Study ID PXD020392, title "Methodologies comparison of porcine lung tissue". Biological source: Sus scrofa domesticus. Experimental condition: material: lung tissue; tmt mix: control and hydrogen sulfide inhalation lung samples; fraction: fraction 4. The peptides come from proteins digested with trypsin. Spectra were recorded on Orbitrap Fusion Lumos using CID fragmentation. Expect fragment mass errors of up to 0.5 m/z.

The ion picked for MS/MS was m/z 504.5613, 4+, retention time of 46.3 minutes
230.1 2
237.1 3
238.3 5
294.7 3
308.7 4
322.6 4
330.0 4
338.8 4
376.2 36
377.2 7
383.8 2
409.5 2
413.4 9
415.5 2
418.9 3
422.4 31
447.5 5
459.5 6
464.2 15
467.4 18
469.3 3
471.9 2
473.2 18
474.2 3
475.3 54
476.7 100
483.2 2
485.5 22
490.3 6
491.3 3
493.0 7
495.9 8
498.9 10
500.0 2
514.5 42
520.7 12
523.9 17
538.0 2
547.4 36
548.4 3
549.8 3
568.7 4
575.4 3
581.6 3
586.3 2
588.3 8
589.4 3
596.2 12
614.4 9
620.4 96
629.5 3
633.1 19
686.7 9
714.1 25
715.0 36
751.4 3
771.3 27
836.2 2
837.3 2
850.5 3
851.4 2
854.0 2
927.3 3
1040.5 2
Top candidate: [TMT6plex]-THK[TMT6plex]PNLDYIVK[TMT6plex]
Match confidence: almost certain
Modified residues: a TMT 6/10/11-plex tag on the N-terminus, a TMT 6/10/11-plex tag on K3 and a TMT 6/10/11-plex tag on K11 | Elemental formula: C85[13C]12H158N19[15N]3O23 | Calculated mass: 2014.2184 Da | Precursor error: -1.1 ppm | Intensity explained: 53% | Cleavages seen: 8 of 10
Peak identities:
m/z 476.7: b8+++
m/z 475.3: y2+
m/z 514.5: b9+++
m/z 376.2: y1+
m/z 547.4: y7++
m/z 422.4: b7+++
m/z 771.3: b9++
m/z 714.1: b8++
m/z 633.1: b7++
m/z 596.2: y8++
m/z 413.4: b3++
m/z 588.3: y3+
m/z 377.2: y1+ isotope
m/z 490.3: y6++
m/z 751.4: y4+
m/z 589.4: y3+ isotope
m/z 575.4: b6++